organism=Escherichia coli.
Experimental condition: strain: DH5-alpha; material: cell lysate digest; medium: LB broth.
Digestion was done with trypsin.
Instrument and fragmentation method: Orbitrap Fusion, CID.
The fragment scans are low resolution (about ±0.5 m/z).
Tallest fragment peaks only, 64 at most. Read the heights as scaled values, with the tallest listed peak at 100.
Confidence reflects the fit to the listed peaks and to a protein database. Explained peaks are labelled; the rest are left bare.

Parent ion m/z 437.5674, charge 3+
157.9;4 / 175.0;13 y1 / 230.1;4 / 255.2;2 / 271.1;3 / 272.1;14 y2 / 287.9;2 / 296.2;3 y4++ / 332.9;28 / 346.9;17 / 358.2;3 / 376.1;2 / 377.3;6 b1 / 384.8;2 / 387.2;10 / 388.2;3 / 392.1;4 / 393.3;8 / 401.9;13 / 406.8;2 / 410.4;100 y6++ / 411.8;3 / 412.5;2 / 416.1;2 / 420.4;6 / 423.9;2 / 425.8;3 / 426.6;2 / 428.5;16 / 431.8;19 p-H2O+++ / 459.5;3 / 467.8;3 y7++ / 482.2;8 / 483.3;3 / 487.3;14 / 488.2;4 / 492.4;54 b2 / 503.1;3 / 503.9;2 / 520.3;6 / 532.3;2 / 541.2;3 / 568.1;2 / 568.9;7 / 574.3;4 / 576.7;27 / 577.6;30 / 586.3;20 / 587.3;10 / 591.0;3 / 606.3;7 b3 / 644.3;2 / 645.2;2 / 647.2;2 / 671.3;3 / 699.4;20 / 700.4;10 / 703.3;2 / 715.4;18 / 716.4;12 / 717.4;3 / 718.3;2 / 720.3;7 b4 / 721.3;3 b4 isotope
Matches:
1. (tmt)-FDNNYRPR | very strong, 99%
Elemental formula: C55[13C]4H88N17[15N]O16; Calculated monoisotopic mass: 1309.6730 Da; Precursor error: +5.6 ppm; Bond coverage: 6 of 7; Protein's organism: Escherichia coli; Observed mass: 1309.680 Da; Cleavage: one end was not made by the enzyme